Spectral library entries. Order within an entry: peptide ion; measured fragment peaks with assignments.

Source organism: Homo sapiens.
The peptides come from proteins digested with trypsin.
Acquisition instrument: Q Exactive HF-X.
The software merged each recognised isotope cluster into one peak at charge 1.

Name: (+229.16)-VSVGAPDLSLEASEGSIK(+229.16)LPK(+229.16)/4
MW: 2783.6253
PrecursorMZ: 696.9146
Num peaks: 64
102.055 3 immonium E
110.071 6
136.076 3
159.092 4
173.128 9 int LS-CO
185.092 4 int PD-CO
201.123 9 int LS
213.087 35 int PD
215.139 3 int LE-CO
230.170 31 intact tag
243.134 8 int LE
270.108 3
298.176 3
326.171 7 int PDL
329.238 8 b1
330.166 4 int SLE
376.275 12 y1
386.259 3
395.192 26
413.202 5 int PDLS
416.270 7 b2
471.349 3 int IK(+229.16)
473.328 56 y2
515.339 9 b3
572.360 27 b4
586.412 12 y3
615.403 19 a5
643.398 100 b5
728.488 4
740.450 5 b6
806.460 3
831.478 5
855.477 56 b7
902.515 4
943.671 18 y4
944.563 3
968.561 17 b8
1015.599 3
1027.598 3 a9
1031.556 3
1037.583 39 b9-H2O
1045.688 3
1055.593 23 b9
1056.754 10 y5
1122.671 3
1143.785 10 y6
1144.640 4
1150.665 5 b10-H2O
1168.678 3 b10
1200.808 50 y7
1258.754 3
1261.761 3
1329.851 21 y8
1333.802 3
1398.873 3 y9-H2O
1416.883 52 y9
1458.831 3
1469.911 4 y10-H2O
1487.920 52 y10
1598.951 10 y11-H2O
1616.963 42 y11
1730.048 11 y12
1817.079 11 y13
2786.660 3
P(correct): 0.99

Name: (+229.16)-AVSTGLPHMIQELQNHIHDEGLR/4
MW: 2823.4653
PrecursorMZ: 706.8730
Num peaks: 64
110.071 81 immonium H
120.081 13
136.076 25
159.092 23
171.113 15
175.119 29 y1
181.097 11
199.108 14
207.124 16
213.400 21
229.130 10
230.170 57 intact tag
235.119 26
248.181 15
272.686 23
287.171 11
340.162 17
376.276 52
441.235 10
447.313 24
474.267 24 y4
543.363 11
544.366 100
548.271 10
589.294 12 y5
645.378 60 b5
649.317 10
657.450 11
681.390 11
702.455 19
726.353 40 y6
730.467 13 a6
758.462 55 b6
775.362 12
793.372 39
839.438 15 y7
991.472 21
992.573 33 b8
1090.539 12 y9
1103.611 10
1112.700 15
1123.612 10 b9
1155.751 11
1164.667 15
1236.701 10 b10
1250.677 14
1258.678 11
1275.763 12
1413.234 24
1413.797 84
1477.797 14
1493.799 16 b12
1502.764 45
1549.838 11
1601.834 13
1661.801 16
1701.869 9 y14
1715.876 29
1784.899 13
1847.914 10
1875.908 12
1963.149 12
2004.948 36
2120.276 55
P(correct): 0.99